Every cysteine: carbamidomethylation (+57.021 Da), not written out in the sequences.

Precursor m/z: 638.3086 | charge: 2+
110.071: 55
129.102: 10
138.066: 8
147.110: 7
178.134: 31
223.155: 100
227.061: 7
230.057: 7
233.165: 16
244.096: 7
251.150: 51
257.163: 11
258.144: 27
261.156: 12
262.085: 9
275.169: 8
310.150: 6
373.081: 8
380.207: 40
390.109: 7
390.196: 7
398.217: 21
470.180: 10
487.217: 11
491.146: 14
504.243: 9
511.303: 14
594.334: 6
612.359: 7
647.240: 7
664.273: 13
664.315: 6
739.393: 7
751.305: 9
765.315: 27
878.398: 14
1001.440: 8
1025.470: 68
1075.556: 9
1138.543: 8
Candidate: HIFITCNDQK, 99%
Intensity explained: 76%; Bonds covered: 9 of 9; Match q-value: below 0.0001; Precursor neutral mass: 1274.603 Da; Order taken from the database: none
Peak assignments:
110.071: 55 = H immonium
129.102: 10 = y1-H2O
138.066: 8 = n/a
147.110: 7 = y1
178.134: 31 = n/a
223.155: 100 = a2
227.061: 7 = n/a
230.057: 7 = n/a
233.165: 16 = n/a
244.096: 7 = n/a
251.150: 51 = b2
257.163: 11 = n/a
258.144: 27 = y2-NH3
261.156: 12 = n/a
262.085: 9 = int TC
275.169: 8 = y2
310.150: 6 = n/a
373.081: 8 = n/a
380.207: 40 = b3-H2O
390.109: 7 = int CND
390.196: 7 = y3
398.217: 21 = b3
470.180: 10 = n/a
487.217: 11 = y4-NH3
491.146: 14 = n/a
504.243: 9 = y4
511.303: 14 = b4
594.334: 6 = b5-H2O
612.359: 7 = b5
647.240: 7 = y5-NH3
664.273: 13 = y5
664.315: 6 = n/a
739.393: 7 = n/a
751.305: 9 = n/a
765.315: 27 = y6
878.398: 14 = y7
1001.440: 8 = b8
1025.470: 68 = y8
1075.556: 9 = n/a
1138.543: 8 = y9

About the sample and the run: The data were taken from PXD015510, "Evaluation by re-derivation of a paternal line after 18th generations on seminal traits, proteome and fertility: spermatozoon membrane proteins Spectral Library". Origin (species): Oryctolagus cuniculus cuniculus. Recorded for this sample: strain: paternal line R; material: spermatozoa. For digestion, trypsin was used. Instrument: TripleTOF 5600.